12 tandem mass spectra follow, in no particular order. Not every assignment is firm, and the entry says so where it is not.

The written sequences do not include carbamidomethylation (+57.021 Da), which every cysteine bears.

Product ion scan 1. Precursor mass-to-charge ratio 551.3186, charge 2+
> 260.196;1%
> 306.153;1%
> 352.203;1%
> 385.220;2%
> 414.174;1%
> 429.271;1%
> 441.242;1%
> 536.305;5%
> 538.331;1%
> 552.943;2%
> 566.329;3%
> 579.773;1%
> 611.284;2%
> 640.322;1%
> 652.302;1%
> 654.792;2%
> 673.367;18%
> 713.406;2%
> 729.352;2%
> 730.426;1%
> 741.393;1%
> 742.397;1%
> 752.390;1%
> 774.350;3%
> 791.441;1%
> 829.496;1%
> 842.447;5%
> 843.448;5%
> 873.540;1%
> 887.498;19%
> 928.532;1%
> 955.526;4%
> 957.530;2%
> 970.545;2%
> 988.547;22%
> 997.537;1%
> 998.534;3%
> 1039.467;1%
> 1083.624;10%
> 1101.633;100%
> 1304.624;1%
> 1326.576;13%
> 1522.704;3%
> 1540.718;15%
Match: ITK(+86.04)HFELK
Match probability: 0.90
Modified residues: hydroxyisobutyrylation on K3 | Molecular formula: C52H84N12O14 | Precursor mass error: -0.3 ppm | Bond coverage: 6 of 7 | Species: Mus musculus
Peak annotations:
y2 260.196
y4 536.305
y5 673.367
y6 887.498
y7 988.547
b3 429.271
b4 566.329
b6 842.447
b7 955.526
a4 538.331
p 1101.633
int HFE 414.174
b6 isotope 843.448

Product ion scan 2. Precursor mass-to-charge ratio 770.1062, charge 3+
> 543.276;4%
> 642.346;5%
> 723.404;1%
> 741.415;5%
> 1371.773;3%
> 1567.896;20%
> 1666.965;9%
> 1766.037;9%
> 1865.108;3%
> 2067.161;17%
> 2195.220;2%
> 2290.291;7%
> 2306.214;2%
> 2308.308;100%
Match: LQSDVVVPVPQSHQVLIK(+86.04)VH
Match probability: 0.40
Peak annotations:
y11 1371.773
y13 1567.896
y14 1666.965
y15 1766.037
y16 1865.108
y18 2067.161
y19 2195.220
b5 543.276
b6 642.346
b7 741.415
b7-H2O 723.404
p 2308.308

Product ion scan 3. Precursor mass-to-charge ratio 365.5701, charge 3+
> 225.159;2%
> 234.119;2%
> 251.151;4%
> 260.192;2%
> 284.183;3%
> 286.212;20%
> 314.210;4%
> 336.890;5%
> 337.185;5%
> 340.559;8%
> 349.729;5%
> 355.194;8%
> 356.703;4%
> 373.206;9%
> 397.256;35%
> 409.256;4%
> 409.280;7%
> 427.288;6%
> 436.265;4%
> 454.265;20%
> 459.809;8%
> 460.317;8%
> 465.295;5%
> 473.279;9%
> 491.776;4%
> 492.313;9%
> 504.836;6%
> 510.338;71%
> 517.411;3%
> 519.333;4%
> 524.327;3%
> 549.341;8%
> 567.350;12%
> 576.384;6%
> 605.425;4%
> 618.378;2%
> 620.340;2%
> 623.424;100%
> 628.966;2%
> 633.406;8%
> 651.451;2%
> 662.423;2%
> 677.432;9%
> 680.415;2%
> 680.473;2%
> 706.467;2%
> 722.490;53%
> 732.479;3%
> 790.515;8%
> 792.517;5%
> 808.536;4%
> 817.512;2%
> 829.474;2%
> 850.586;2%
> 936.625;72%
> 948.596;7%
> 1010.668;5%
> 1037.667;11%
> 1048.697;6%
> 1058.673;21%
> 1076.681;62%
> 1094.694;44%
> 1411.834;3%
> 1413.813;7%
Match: GTK(+86.04)VILHLK
Match probability: 0.85
Modified residues: hydroxyisobutyrylation on K3 | Molecular formula: C51H91N13O13 | Precursor mass error: +2.3 ppm | Bond coverage: 8 of 8
Peak annotations:
y2 260.192
y3 397.256
y4 510.338
y5 623.424
y6 722.490
y7 936.625
y8 1037.667
y8 2+ 519.333
b3 373.206
b6 2+ 349.729
b8 948.596
b3-H2O 355.194
b4-H2O 454.265
b5-H2O 567.350
b5-H2O 2+ 284.183
b7-H2O 2+ 409.256
p 1094.694
int LH 251.151
int K(+86.04)VI 427.288

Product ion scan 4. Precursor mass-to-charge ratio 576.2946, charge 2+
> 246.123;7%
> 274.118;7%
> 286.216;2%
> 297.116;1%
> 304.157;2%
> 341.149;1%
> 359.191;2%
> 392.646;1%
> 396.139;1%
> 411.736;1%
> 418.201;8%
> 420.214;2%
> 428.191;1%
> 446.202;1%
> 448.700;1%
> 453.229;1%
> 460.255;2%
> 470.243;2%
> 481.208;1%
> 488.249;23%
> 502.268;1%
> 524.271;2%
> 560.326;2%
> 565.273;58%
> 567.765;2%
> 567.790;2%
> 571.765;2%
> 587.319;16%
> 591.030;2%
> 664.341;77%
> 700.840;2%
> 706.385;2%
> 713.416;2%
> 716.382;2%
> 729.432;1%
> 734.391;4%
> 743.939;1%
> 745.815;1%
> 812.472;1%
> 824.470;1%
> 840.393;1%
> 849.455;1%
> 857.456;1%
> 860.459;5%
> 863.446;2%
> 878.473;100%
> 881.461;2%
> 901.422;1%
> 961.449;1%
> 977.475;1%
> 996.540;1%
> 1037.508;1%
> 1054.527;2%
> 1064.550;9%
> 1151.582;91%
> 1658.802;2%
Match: SWK(+86.04)VFNER
Match probability: 0.90
Modified residues: hydroxyisobutyrylation on K3 | Molecular formula: C53H78N14O15 | Precursor mass error: -2.1 ppm | Bond coverage: 6 of 7 | Species: Mus musculus
Peak annotations:
y3 418.201
y4 565.273
y5 664.341
y6 878.473
y7 1064.550
b2 274.118
b3 488.249
b4 587.319
b5 734.391
b7 977.475
y6-H2O 860.459
y7-NH3 2+ 524.271
b3-H2O 470.243
b5-H2O 716.382
a2 246.123
a3 460.255
p 1151.582

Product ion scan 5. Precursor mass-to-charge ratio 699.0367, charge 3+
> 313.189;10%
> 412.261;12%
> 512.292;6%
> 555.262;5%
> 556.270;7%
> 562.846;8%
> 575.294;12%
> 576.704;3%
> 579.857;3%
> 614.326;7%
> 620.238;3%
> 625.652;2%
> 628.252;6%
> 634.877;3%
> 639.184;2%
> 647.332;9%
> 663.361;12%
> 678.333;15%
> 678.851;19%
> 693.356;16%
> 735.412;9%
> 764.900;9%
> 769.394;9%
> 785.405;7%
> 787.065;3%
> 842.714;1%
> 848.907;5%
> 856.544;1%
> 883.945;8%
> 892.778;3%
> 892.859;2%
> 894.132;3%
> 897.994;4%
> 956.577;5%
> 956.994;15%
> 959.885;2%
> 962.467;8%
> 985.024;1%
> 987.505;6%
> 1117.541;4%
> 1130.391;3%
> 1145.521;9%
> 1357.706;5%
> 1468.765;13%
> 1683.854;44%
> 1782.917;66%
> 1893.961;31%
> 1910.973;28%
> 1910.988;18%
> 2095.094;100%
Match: ALQVNTLPLNFDK(+86.04)AGDHR
Match probability: 0.90
Modified residues: hydroxyisobutyrylation on K13 | Molecular formula: C92H147N27O29 | Precursor mass error: +1.2 ppm | Bond coverage: 9 of 17 | Species: Mus musculus
Peak annotations:
y5 555.262
y6 769.394
y9 1145.521
y11 2+ 678.333
y12 1468.765
y13 2+ 785.405
y14 1683.854
y15 1782.917
y16 1910.973
b3 313.189
b4 412.261
y16-NH3 1893.961
b16-NH3 2+ 883.945
p-NH3 3+ 693.356
p 2095.094

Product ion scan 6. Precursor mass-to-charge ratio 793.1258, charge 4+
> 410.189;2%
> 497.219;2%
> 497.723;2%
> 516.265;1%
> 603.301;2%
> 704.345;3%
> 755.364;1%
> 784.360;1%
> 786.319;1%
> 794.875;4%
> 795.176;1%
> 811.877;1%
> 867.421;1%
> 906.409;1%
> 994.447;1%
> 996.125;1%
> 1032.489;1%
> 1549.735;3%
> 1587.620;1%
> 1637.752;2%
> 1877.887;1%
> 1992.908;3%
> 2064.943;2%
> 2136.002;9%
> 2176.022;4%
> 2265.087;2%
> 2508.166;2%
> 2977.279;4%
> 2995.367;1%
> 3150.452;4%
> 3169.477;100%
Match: AINEAYKEDYHK(+86.04)SLEDALSSDTSGHFR
Match probability: 0.45
Other possibilities: AINEAYK(+86.04)EDYHKSLEDALSSDTSGHFR, probability 0.30
Positional isomers that this scan does not fully resolve.
Peak annotations under the best match:
y4 516.265
y5 603.301
y6 704.345
y7 2+ 410.189
y8 906.409
y9 2+ 497.219
y18 2136.002
y21 2508.166
y26 2+ 1549.735
b15 1877.887
b16 1992.908
b17 2+ 1032.489
b19 3+ 755.364
b20 3+ 784.360
b26 2995.367
p 3169.477

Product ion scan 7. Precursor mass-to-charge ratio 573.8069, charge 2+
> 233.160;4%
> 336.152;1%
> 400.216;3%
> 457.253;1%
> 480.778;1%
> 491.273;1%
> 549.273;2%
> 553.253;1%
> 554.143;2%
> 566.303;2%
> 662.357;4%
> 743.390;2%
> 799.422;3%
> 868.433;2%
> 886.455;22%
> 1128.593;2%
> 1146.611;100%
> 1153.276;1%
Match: FISHIK(+86.04)CR
Match probability: 0.85
Modified residues: hydroxyisobutyrylation on K6 | Molecular formula: C51H83N15O13S | Precursor mass error: -2.0 ppm | Bond coverage: 4 of 7
Peak annotations:
y3 549.273
y4 662.357
y5 799.422
y5 2+ 400.216
y6 886.455
y6-H2O 868.433
y7-H2O 2+ 491.273
p 1146.611

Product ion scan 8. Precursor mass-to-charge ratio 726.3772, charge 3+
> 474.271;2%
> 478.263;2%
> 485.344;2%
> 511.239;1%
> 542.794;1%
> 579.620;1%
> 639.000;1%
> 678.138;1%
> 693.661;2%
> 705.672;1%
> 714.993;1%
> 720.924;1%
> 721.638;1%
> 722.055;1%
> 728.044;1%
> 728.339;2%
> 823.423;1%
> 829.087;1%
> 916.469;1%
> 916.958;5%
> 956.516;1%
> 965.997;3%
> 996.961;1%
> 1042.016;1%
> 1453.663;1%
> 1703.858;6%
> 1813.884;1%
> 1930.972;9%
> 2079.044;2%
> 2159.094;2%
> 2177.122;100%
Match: VFVQGYEK(+86.04)GQPDEELKPK
Match probability: 0.35
Peak annotations:
y4 485.344
y8 2+ 478.263
y14 1703.858
y15 2+ 916.469
y16 1930.972
y16 2+ 965.997
b4 474.271
y15-H2O 1813.884
p 2177.122

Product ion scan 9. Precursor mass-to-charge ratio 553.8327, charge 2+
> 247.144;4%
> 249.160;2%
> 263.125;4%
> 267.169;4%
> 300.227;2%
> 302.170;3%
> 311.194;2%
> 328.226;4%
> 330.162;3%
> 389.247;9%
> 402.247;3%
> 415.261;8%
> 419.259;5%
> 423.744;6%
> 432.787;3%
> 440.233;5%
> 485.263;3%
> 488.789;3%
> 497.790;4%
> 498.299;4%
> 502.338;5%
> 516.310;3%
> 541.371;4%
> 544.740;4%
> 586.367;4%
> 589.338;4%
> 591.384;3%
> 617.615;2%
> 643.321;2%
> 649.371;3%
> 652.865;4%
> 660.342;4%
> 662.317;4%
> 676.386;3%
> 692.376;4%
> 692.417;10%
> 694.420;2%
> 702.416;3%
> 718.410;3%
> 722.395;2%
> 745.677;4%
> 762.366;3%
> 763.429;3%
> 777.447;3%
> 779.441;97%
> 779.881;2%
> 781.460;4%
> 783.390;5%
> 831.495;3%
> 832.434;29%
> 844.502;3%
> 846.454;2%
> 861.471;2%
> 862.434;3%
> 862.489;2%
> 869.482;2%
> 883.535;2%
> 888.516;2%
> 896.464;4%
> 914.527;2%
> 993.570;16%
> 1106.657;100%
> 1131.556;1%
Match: none found

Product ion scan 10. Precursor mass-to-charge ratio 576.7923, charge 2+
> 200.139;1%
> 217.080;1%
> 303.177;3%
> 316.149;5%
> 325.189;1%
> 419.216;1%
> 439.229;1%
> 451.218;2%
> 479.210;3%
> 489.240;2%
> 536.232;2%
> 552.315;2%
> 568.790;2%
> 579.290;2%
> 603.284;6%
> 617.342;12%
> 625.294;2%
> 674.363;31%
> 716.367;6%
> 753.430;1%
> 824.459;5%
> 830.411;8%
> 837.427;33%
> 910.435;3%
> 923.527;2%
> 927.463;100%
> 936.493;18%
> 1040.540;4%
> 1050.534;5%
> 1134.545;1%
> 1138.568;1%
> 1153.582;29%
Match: SEVYGPMK(+86.04)R
Match probability: 0.90
Modified residues: hydroxyisobutyrylation on K8 | Molecular formula: C50H81N13O16S | Precursor mass error: +4.8 ppm | Bond coverage: 4 of 8 | Species: Mus musculus
Peak annotations:
y4 617.342
y5 674.363
y6 837.427
y6 2+ 419.216
y7 936.493
b2 217.080
b3 316.149
b4 479.210
b5 536.232
a4 451.218

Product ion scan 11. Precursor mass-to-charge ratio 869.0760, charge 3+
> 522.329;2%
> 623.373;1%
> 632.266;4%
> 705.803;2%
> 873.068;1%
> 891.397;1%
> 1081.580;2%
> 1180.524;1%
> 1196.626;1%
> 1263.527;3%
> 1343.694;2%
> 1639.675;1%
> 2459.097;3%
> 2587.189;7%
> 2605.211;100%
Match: FQNDRTEDEQFNDEK(+86.04)TYLVK
Match probability: 0.35
Peak annotations:
y4 522.329
y5 623.373
y8 1081.580
b7 891.397
b10 1263.527
b10 2+ 632.266
b11 2+ 705.803
b13 1639.675
b18 2+ 1180.524
b19 2459.097
p 2605.211

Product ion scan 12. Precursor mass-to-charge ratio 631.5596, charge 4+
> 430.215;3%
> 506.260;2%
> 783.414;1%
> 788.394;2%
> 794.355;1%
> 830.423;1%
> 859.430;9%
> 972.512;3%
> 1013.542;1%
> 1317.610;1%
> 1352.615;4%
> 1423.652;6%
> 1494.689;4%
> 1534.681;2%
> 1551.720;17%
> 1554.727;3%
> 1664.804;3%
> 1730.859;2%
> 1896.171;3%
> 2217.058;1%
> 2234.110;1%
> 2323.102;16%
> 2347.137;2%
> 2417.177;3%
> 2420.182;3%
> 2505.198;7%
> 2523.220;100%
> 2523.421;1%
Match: no confident match

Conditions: Material from Mus musculus was analysed. Peptides were generated by digestion with trypsin. The peptides were measured on timsTOF Pro. Multiply charged fragments may be listed at their singly charged m/z, since the data were charge-deconvoluted.